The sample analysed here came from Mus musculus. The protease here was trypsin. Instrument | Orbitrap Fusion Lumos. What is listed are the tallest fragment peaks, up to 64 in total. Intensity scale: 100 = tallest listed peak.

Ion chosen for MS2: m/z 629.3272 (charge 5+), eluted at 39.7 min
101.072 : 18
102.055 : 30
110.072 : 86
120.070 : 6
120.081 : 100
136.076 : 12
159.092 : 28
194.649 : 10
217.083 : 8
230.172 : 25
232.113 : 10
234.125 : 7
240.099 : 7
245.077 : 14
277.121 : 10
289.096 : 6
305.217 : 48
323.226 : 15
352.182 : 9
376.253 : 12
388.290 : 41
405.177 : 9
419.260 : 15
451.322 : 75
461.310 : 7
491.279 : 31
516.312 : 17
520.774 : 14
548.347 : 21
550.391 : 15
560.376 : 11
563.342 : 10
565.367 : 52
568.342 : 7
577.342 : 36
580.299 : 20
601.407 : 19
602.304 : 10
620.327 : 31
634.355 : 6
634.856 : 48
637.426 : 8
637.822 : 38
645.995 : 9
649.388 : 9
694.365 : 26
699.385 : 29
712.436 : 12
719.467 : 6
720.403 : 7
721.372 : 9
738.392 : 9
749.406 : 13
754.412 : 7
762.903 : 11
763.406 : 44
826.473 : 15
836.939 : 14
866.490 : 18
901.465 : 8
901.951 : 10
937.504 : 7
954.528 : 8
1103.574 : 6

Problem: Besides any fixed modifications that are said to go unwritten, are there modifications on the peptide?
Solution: Yes, list a TMTpro tag on the N-terminus, a TMTpro tag on K5, carbamidomethylation on C12 and a TMTpro tag on K18.

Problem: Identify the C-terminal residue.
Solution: Lysine, symbol K.

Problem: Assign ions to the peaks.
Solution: 451.32 y1, 565.37 y2, 712.44 y3, 826.47 y4, 954.53 y5, 376.25 b1, 491.28 b2, 620.33 b3, 721.37 b4, 577.34 b5++, 634.86 b6++, 699.39 b7++, 763.41 b8++, 836.94 b9++, 901.47 b10++, 548.35 y2-NH3, 937.50 y5-NH3, 602.30 b3-H2O, 568.34 b5-H2O++, 754.41 b8-H2O++, 217.08 DE-CO internal, 245.08 DE internal, 277.12 FE internal, 289.10 QC[Carbamidomethyl] internal, 405.18 EQF internal, 649.39 TK[TMTpro]D internal, 101.07 immonium Q, 102.06 immonium E, 120.08 immonium F, 305.22 cleaved tag

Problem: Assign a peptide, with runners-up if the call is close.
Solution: [TMTpro]-ADETK[TMTpro]DEQFEQC[Carbamidomethyl]VQNFNK[TMTpro]
Confidence in the match: very high, 99%

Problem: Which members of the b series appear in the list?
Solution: b1, b2, b3, b4, b5, b6, b7, b8, b9 and b10.

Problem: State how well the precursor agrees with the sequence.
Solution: Taking 629.3244 as the calculated m/z, the error equals +4.4 ppm.

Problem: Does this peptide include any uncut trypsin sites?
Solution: Uncut after K5; total 1.

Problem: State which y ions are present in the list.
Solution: y1, y2, y3, y4 and y5.